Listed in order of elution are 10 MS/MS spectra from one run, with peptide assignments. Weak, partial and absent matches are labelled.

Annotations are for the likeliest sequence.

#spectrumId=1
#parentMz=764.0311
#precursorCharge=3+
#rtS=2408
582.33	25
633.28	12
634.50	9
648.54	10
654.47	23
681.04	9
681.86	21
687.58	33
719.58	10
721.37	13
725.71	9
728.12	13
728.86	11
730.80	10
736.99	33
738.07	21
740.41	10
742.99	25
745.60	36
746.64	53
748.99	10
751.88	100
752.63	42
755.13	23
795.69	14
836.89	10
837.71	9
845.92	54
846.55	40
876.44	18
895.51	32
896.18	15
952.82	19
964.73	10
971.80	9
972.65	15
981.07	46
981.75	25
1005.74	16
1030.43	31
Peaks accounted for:
ion	m/z
b6-H2O	582.33
y5	633.28
y11(2+)	681.04
y18(3+)	687.58
y13(2+)	795.69
y14(2+)	845.92
y7	876.44
y15(2+)	895.51
y16(2+)	952.82
y17(2+)	981.07
y18(2+)	1030.43
Best hit: ETVGNVTDNKNLENEGK[+57.0215]EDK (very low); alternatively ETVGNVTDNKNLENEGKED[+57.0215]K (very low); alternatively ETVGNVTDNKNLENEGKE[+57.0215]DK (very low)
Too few site-determining ions to place the modification firmly.

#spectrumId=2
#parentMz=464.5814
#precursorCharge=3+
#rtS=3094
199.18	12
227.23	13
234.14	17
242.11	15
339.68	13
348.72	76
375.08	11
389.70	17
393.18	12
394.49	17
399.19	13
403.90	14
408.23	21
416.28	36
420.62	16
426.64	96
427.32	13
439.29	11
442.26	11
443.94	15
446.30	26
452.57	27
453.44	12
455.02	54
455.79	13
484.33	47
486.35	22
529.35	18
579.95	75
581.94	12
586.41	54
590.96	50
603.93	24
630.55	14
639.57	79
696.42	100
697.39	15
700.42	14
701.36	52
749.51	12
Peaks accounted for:
ion	m/z
y2	234.14
b6-H2O(2+) or y6-H2O(2+)	339.68
y6(2+) or b6(2+)	348.72
b11(3+)	416.28
y8(2+)	455.02
b4	484.33
y4	486.35
b10(2+)	579.95
y6 or b6	696.42
Best hit: RDVLPDPIHN[+0.9840]SK (low)

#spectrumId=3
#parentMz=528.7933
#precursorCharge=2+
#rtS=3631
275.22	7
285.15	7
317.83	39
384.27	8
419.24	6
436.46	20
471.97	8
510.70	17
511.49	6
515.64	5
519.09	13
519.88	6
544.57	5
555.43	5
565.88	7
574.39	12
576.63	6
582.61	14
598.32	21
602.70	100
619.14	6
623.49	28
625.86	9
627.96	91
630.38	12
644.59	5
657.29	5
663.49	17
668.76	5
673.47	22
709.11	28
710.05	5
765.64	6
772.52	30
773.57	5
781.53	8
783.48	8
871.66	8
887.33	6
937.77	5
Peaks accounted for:
ion	m/z
b4	384.27
y9(2+)	471.97
y5	574.39
b6	598.32
y6	673.47
y7	772.52
y7 isotope	773.57
Best hit: [+57.0215]-GGLVVDVGQR (very low)

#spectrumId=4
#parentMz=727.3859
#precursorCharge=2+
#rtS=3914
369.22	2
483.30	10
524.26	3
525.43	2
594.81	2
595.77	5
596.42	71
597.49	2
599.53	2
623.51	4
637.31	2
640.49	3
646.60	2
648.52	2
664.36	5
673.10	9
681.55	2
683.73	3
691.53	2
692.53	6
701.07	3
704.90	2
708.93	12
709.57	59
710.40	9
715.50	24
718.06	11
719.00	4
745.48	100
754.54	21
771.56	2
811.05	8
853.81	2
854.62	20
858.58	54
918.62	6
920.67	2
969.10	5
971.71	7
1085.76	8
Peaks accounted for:
ion	m/z
b4	369.22
b5	483.30
b6	596.42
b6 isotope	597.49
y7	648.52
a7	681.55
b7-H2O	691.53
b7-NH3	692.53
b7	709.57
b7 isotope	710.40
y8	745.48
y9	858.58
b9	920.67
y10	971.71
y11	1085.76
Best hit: [+26.0157]-AAAENIIPNSTGAAK (low)

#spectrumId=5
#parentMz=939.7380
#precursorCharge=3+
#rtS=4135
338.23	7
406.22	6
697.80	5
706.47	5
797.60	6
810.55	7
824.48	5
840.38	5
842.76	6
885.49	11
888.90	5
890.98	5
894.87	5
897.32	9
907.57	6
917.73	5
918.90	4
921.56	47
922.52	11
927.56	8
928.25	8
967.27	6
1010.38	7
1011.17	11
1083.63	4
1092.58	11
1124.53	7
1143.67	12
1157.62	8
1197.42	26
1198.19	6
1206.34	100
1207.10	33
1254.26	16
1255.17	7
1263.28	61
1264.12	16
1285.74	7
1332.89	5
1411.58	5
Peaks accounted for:
ion	m/z
b3	406.22
y11(2+)	706.47
b6	797.60
y6	824.48
y14(2+)	885.49
y15(2+)	967.27
y16(2+)	1010.38
y8	1124.53
y18(2+)	1157.62
y19-H2O(2+) or y19-NH3(2+)	1197.42
y19(2+)	1206.34
y20-H2O(2+)	1254.26
y20(2+)	1263.28
y11	1411.58
Best hit: YKNPMYSYNEDGTEHYYEFHTK with an M+1 precursor (high)
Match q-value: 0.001; From protein: Uncharacterized protein (NWMN_0585, A0A0H3KET4); Residues: 62-83

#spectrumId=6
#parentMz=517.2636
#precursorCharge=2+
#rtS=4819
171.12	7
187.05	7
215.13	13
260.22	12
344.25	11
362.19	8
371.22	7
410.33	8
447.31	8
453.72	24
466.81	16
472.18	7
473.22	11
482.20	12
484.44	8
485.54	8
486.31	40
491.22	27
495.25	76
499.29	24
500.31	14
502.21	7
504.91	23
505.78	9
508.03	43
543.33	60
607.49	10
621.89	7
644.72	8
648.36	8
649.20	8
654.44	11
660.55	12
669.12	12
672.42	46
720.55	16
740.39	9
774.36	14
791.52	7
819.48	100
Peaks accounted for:
ion	m/z
a2	187.05
b2	215.13
y2	260.22
b3-H2O	344.25
b3	362.19
y7(2+)	410.33
y8(2+)	453.72
b4-H2O	473.22
b4	491.22
precursor-H2O(2+)	508.03
y5	543.33
y6	672.42
b7	774.36
y7	819.48
Best hit: [+26.0157]-TSFEPADLK (moderate)

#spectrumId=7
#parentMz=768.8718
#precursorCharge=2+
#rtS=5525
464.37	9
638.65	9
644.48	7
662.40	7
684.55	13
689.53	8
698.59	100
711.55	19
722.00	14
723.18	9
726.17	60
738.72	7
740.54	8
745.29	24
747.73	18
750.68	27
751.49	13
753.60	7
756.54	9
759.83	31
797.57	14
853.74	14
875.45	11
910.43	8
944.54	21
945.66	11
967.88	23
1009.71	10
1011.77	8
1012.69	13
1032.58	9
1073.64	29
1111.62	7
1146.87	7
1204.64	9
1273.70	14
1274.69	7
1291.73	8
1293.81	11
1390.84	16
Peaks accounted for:
ion	m/z
y4	464.37
b6	684.55
y12-H2O(2+)	689.53
y12(2+)	698.59
y6	740.54
precursor-H2O(2+)	759.83
b7	797.57
y7	853.74
b8	944.54
b8 isotope	945.66
b9	1073.64
y9	1111.62
b10	1204.64
b11-H2O	1273.70
b11	1291.73
b12	1390.84
Best hit: [+26.0157]-DAGREELFEMSVK (moderate)

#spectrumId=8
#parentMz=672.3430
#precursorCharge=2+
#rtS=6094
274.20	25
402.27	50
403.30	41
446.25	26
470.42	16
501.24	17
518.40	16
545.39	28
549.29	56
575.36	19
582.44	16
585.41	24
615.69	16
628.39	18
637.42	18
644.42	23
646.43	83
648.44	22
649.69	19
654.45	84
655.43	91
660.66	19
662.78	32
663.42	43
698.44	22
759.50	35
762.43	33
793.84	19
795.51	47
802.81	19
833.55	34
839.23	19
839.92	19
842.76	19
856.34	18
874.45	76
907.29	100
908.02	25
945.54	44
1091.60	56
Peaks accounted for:
ion	m/z
y5	549.29
b5	582.44
y6	648.44
precursor-H2O(2+)	663.42
y7	762.43
b7	795.51
y8	833.55
y10	1091.60
Best hit: [+26.0157]-ILEEANVSADTR (very low)

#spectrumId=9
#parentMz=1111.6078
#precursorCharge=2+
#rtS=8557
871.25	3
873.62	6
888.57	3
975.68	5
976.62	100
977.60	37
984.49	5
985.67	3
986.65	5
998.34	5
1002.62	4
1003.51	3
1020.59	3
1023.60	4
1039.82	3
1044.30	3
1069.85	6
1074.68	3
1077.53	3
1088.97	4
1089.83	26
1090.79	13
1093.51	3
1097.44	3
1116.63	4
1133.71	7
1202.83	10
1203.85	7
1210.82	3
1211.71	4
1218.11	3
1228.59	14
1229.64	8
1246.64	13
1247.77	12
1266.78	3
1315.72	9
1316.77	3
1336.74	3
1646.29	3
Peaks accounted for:
ion	m/z
y9	976.62
y9 isotope	977.60
b9-H2O	1002.62
b9-H2O isotope	1003.51
b9	1020.59
y10	1089.83
y10 isotope	1090.79
b10	1133.71
y11	1202.83
y11 isotope	1203.85
b11-H2O	1228.59
b11-H2O isotope	1229.64
b11	1246.64
b11 isotope	1247.77
y12 or a12	1315.72
Best hit: ESLTFDDVLLIPAQSDILPK[+8.0142] (high)
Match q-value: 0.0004; From protein: Inosine-5'-monophosphate dehydrogenase (guaB, P65169); Residues: 9-28

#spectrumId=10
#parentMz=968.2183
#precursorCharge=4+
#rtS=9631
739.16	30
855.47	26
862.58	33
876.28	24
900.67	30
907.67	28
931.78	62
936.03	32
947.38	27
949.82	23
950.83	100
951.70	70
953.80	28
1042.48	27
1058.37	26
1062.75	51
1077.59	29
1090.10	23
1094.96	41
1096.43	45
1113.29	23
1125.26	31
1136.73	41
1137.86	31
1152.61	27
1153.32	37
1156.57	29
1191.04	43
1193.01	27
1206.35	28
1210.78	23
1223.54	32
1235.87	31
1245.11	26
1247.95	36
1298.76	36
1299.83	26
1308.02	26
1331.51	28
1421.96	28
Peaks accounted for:
ion	m/z
y23(3+)	855.47
y9	1062.75
b19(2+)	1094.96
b22(2+)	1298.76
Best hit: NEYHYEATWLHEASAGTLN[+0.9840]YEDVLYPVESVLKK (very low); alternatively N[+0.9840]EYHYEATWLHEASAGTLNYEDVLYPVESVLKK (very low)
Too few site-determining ions to place the modification firmly.

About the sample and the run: Origin (species): Staphylococcus aureus subsp. aureus str. Newman. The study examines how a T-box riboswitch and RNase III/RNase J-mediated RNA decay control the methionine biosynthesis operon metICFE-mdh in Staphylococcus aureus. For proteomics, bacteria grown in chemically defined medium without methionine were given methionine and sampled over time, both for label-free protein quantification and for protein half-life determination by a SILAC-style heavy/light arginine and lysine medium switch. The peptides result from digestion with trypsin. Fragmentation method: CID. Expect fragment mass errors of up to 0.5 m/z.